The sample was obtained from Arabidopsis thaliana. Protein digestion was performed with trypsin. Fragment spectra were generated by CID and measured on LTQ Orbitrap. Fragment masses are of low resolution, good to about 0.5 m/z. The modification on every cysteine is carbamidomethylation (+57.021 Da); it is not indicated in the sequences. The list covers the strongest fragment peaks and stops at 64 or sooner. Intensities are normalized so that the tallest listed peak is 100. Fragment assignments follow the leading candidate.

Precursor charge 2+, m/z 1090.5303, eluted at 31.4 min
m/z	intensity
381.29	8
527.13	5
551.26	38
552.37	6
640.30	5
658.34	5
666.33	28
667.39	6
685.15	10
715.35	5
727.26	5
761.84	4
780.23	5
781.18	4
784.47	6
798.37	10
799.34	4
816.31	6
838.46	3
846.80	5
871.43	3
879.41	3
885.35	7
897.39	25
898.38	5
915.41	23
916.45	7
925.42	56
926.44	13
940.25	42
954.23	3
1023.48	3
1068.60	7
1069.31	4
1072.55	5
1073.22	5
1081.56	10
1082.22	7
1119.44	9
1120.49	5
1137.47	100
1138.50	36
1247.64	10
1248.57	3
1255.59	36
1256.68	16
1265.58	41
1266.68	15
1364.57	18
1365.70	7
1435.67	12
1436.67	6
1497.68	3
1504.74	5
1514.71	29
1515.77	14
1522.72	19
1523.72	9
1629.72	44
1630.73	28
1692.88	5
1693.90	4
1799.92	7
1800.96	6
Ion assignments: 381.29: y3; 551.26: y5; 666.33: y6; 838.46: y8; 925.42: y9; 1137.47: y11; 1265.58: y12; 1364.57: y13; 1435.67: y14; 1522.72: y15; 761.84: y15++; 1692.88: y17; 846.80: y17++; 940.25: y18++; 658.34: b6; 816.31: b8; 915.41: b9; 1255.59: b12; 1514.71: b15; 1629.72: b16; 1799.92: b18; 1023.48: y10-NH3; 1119.44: y11-H2O; 1247.64: y12-H2O; 1504.74: y15-H2O; 527.13: b5-H2O; 640.30: b6-H2O; 727.26: b7-H2O; 798.37: b8-H2O; 897.39: b9-H2O; 1497.68: b15-NH3; 1081.56: precursor-H2O++; 552.37: y5 isotope; 667.39: y6 isotope; 916.45: b9 isotope; 926.44: y9 isotope; 1138.50: y11 isotope; 1256.68: b12 isotope; 1266.68: y12 isotope; 1365.70: y13 isotope; 1436.67: y14 isotope; 1515.77: b15 isotope; 1523.72: y15 isotope; 1630.73: b16 isotope; 1693.90: y17 isotope; 1800.96: b18 isotope
Peptide: TAEWGLSAVKPDSGDDGISFK
Certainty: 0.99
Alternatives: none found
Modifications: none
Precursor mass error: +1.2 ppm
Intensity explained: 90%
Backbone bonds with an ion: 12 of 20
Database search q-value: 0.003
Measured neutral mass: 2179.046 Da